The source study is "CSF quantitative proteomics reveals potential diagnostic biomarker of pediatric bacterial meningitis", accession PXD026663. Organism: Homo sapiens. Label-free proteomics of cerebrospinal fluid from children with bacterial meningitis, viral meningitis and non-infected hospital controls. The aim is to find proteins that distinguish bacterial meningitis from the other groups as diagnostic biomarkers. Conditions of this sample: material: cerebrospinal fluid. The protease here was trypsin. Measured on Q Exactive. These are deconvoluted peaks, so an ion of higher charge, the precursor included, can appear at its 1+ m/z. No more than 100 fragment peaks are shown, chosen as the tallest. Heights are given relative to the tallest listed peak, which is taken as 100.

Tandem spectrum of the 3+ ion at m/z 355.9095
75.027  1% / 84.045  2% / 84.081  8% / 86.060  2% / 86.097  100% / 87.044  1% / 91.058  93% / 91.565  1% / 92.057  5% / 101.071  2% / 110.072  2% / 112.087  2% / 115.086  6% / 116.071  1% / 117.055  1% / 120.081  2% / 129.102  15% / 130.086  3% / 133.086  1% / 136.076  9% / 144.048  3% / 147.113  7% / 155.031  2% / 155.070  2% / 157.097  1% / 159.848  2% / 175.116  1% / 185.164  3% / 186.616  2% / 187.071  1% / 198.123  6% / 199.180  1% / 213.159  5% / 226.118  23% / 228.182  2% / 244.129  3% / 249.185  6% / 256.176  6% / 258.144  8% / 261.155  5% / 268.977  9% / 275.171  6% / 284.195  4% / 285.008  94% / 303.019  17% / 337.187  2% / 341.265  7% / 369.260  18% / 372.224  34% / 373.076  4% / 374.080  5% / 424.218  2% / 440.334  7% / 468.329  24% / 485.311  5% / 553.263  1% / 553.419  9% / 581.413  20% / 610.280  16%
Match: RVIVLLPQK (0.99)
Mods: none; Molecular formula: C50H92N14O11; Calculated monoisotopic mass: 1064.7070 Da; Precursor mass error: -0.3 ppm; Intensity explained: 46%; Bonds covered: 7 of 8; Protein match: Reelin (RELN, P78509); Residues: 993-1001; Species: Homo sapiens
Peak annotations: 86.097 = L/I immonium; 372.224 = y3; 468.329 = b4; 581.413 = b5; 369.260 = b3; 129.102 = y1-H2O; 553.419 = a5; 84.081 = K-NH3 immonium; 258.144 = y2-NH3; 147.113 = y1; 341.265 = a3; 440.334 = a4; 256.176 = b2; 275.171 = y2; 485.311 = y4; 130.086 = y1-NH3; 120.081 = b2-NH3^2; 84.045 = Q-NH3 immonium; 101.071 = Q immonium; 186.616 = y3^2; 112.087 = R-NH3 immonium; 228.182 = a2